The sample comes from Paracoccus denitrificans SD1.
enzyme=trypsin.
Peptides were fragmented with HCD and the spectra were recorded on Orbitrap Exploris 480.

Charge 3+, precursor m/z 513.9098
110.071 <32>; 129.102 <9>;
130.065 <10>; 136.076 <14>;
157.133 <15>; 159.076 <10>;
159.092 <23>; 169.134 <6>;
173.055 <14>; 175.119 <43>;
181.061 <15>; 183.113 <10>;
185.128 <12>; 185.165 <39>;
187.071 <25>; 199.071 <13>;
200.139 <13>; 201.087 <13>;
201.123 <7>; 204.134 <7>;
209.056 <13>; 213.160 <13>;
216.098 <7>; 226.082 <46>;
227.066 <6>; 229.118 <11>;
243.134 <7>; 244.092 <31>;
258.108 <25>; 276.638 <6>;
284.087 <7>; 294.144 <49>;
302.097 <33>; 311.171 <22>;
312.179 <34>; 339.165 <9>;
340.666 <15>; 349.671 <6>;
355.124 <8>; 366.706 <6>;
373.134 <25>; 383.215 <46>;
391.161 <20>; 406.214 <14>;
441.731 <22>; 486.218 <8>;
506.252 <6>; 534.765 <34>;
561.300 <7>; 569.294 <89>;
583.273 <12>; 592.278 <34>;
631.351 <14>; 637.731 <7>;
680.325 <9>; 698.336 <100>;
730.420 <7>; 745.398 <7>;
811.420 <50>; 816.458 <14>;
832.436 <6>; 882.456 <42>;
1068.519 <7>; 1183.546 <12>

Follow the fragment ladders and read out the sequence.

Precursor m/z 513.9098, charge 3+, neutral mass 1538.708 Da.

With water plus a proton (19.018) as the starting point, the y ladder from the C-terminus reads:
y1 175.119: +156.101 = R
y2 312.179: +137.060 = H
y3 383.215: +71.036 = A
y4 569.294: +186.079 = W
y5 698.336: +129.042 = E
y6 811.420: +113.084 = L/I
y7 882.456: +71.036 = A
y(n) 1068.519: +186.063 = a mass that would fit W, or A + D, or E + G
y(n) 1183.546: +115.027 = D
The last y ion falls 356.17 short of MH+, which corresponds to an unresolved gap

Result: [356.17]D[186.063]ALEWAHR, incomplete where a mass is shown. Any L could be I.

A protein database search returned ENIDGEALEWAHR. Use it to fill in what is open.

356.17 = ENI (calculated 356.170)
186.063 = GE (calculated 186.064)
Whole peptide: calculated 1538.711 Da, measured 1538.708.

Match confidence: very strong, 99%
Peak annotations:
- 698.336: y5
- 569.294: y4
- 811.420: y6
- 383.215: y3
- 226.082: b2-H2O
- 175.119: y1
- 882.456: y7
- 534.765: y9++
- 312.179: y2
- 592.278: y10++
- 302.097: int(DGE)
- 110.071: immonium H
- 244.092: b2
- 187.071: int(GE)
- 373.134: int(DGEA)
- 258.108: int(GEA)
- 159.092: immonium W
- 441.731: y7++
- 157.133: int(AL-CO)
- 340.666: y5-H2O++
- 406.214: y6++
- 173.055: int(DG)
- 201.087: int(EA)
- 1183.546: y10
- 185.128: int(AL)
- 583.273: y10-H2O++
- 229.118: int(ID)
- 159.076: int(GE-CO)
- 680.325: y5-H2O
- 339.165: b3-H2O
- 201.123: int(ID-CO)
- 284.087: int(DGE-H2O)
- 216.098: a2
- 243.134: int(LE)
- 1068.519: y9
- 227.066: b2-NH3
- 349.671: y5++
- 506.252: y8++
- 276.638: y4-NH3++